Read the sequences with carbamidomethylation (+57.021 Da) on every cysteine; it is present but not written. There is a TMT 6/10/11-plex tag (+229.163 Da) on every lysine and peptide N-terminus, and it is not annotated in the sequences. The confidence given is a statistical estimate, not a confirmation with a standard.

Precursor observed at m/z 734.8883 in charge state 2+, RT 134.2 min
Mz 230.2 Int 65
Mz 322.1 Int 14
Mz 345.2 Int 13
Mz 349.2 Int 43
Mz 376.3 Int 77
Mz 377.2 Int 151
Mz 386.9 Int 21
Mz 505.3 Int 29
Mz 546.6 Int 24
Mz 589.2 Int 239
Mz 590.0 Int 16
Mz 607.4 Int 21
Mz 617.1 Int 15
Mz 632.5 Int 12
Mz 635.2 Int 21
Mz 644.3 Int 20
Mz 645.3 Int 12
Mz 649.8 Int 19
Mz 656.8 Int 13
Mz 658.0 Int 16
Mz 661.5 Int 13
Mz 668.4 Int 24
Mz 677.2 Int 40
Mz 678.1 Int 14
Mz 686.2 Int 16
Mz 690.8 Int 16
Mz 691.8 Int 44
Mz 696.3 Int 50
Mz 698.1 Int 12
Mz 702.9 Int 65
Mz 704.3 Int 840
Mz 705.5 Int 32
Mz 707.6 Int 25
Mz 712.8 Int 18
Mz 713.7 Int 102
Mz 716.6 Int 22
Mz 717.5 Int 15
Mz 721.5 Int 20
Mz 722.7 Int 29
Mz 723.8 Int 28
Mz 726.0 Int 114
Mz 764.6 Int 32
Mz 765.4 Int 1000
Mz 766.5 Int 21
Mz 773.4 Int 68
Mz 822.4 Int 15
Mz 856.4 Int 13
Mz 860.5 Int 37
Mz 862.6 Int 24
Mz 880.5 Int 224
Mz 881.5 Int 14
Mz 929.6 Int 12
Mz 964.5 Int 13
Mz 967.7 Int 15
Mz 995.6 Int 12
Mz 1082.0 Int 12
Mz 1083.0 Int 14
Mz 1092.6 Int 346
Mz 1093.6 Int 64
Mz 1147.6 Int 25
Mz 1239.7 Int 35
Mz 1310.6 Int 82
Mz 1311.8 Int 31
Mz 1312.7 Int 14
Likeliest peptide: FPDDPYEK
Match probability: 99%
Other candidates: none
Modified residues: only the fixed ones
Calculated monoisotopic mass: 1467.7651 Da
Mass error: -2.1 ppm
Bonds covered: 6 of 7
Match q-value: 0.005
Protein: Glutathione S-transferase omega-1 (Gsto1, Q9Z339)
Measured neutral mass: 1467.762 Da
Order taken from the database: P2-D3
Fragment annotation: 349.2 [a1]; 376.3 [y1]; 377.2 [b1]; 505.3 [y2]; 589.2 [b3]; 668.4 [y3]; 704.3 [b4]; 705.5 [b4 iso1]; 726.0 [prec-18(2+)]; 765.4 [y4]; 766.5 [y4 iso1]; 773.4 [a5]; 862.6 [y5-18]; 880.5 [y5]; 881.5 [y5 iso1]; 964.5 [b6]; 1092.6 [y7]

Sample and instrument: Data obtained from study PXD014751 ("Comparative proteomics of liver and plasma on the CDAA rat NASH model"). Organism: Rattus norvegicus. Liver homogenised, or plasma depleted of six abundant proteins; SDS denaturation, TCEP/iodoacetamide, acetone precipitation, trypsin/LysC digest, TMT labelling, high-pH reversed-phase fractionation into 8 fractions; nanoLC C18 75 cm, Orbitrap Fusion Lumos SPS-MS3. The sample: strain: Han Wistar (RjHan:WI); time: 12 weeks on diet; diet: CDAA and CSAA animals mixed in one TMT plex. The enzyme used for digestion was trypsin. The measurements used Orbitrap Fusion Lumos as the mass spectrometer and CID for fragmentation. Fragment tolerance: 0.5 m/z.